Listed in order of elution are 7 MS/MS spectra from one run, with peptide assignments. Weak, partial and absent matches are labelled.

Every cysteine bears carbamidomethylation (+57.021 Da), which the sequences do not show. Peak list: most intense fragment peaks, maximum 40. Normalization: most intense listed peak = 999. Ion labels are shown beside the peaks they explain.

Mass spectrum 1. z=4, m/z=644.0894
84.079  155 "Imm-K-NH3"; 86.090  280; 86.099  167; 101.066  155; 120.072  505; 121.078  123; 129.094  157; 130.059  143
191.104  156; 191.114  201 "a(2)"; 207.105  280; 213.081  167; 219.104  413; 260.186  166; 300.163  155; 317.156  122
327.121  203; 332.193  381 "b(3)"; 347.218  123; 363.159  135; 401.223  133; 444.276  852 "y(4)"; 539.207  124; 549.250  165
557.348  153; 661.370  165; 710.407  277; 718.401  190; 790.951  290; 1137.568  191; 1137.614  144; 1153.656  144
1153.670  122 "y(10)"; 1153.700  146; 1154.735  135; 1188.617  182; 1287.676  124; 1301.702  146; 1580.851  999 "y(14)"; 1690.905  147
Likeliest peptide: AFILWSFQPDNTPLKEEIPSIK
Reliability: toss-up, 60%
Precursor neutral mass: 2572.328 Da

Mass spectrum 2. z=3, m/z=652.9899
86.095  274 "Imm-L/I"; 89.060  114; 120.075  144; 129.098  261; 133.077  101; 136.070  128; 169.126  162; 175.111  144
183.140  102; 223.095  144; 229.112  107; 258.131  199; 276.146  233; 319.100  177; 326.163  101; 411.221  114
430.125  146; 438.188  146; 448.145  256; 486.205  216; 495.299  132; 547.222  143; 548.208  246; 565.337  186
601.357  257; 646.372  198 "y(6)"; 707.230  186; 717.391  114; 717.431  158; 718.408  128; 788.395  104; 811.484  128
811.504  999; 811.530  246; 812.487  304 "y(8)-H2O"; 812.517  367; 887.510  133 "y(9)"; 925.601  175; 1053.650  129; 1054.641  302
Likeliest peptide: GVSYFDWGASGLASALVEK
Reliability: toss-up, 60%
Precursor neutral mass: 1955.948 Da

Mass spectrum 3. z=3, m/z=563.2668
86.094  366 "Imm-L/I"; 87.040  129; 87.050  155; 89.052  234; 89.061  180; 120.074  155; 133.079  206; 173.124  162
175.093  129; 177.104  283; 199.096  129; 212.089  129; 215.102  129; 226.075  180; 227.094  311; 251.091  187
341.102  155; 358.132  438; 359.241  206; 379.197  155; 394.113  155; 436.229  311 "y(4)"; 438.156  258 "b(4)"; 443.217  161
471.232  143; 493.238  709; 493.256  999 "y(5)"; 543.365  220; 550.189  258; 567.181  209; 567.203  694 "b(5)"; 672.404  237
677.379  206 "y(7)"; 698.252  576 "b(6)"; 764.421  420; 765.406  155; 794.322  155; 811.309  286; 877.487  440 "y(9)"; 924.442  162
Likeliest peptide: [Gln->pyro-Glu]-QNDPEMILSLAGGGFR
Reliability: very likely, 90%
PTMs: cyclisation to pyroglutamate on the N-terminus
Chemical formula: C73H114N20O24S
Calculated mass: 1686.8036 Da
Precursor error: -14.8 ppm
Precursor neutral mass: 1686.779 Da

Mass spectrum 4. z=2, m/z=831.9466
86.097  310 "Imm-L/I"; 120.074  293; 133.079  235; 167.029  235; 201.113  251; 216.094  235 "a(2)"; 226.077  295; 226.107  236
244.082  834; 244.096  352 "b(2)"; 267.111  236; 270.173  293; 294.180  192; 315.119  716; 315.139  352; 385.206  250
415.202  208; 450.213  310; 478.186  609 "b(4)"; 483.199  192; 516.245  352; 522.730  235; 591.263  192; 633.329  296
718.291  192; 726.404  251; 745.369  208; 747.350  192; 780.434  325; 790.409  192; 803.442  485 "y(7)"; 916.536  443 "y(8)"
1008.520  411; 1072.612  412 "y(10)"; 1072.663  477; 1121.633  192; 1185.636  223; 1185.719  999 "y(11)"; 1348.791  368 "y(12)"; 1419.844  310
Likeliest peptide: NEAYIGVLIDDLVTK
Reliability: very likely, 90%
PTMs: none
Chemical formula: C75H123N17O25
Calculated mass: 1661.8876 Da
Precursor error: -5.4 ppm
Precursor neutral mass: 1661.879 Da

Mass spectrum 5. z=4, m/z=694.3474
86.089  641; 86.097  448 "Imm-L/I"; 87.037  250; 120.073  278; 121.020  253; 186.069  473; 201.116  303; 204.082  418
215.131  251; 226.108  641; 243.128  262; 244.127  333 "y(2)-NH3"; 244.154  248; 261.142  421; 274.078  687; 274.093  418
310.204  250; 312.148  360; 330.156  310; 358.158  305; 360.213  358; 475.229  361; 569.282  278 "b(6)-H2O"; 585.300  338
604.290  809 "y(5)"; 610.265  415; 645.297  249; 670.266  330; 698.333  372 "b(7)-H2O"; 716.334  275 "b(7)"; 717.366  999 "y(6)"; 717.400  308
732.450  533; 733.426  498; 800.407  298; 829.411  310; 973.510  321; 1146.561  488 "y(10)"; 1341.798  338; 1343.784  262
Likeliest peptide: IASDSLEISQEIDKVSNDILEDVNK
Reliability: toss-up, 60%
Precursor neutral mass: 2773.360 Da

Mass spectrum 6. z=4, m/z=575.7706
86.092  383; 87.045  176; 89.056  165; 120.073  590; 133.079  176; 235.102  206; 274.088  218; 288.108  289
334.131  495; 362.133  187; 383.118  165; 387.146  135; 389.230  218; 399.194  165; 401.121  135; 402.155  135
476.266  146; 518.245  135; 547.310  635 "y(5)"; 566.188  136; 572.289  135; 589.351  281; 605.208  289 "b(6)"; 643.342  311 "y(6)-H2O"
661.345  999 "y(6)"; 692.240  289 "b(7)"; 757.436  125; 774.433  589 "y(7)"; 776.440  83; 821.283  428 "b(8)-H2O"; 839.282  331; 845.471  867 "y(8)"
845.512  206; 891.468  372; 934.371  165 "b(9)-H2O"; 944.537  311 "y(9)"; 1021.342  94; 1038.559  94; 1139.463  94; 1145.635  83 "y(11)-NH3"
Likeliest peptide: SGESEDSFIADFAVALNTGEIK
Reliability: very likely, 90%
PTMs: none
Chemical formula: C100H154N24O38
Calculated mass: 2299.0856 Da
Precursor error: -14.0 ppm
Precursor neutral mass: 2299.053 Da

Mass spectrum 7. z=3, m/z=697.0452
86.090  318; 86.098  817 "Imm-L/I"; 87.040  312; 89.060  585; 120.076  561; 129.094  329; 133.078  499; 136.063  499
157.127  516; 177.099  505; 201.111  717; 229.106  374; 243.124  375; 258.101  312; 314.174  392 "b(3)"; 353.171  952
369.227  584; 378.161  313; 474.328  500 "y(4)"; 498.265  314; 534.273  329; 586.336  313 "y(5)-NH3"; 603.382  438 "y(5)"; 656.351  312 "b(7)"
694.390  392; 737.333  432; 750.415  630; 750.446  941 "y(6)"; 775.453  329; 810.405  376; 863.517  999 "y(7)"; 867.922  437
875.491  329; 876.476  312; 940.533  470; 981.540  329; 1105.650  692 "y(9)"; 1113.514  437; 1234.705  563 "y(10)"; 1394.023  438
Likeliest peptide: ALELASAAQEELLFETILK
Reliability: very likely, 90%
PTMs: none
Chemical formula: C95H157N21O31
Calculated mass: 2088.1354 Da
Precursor error: -10.4 ppm
Precursor neutral mass: 2088.114 Da

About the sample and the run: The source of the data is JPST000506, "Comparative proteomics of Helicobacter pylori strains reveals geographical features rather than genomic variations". Proteins were subjected to digestion with trypsin.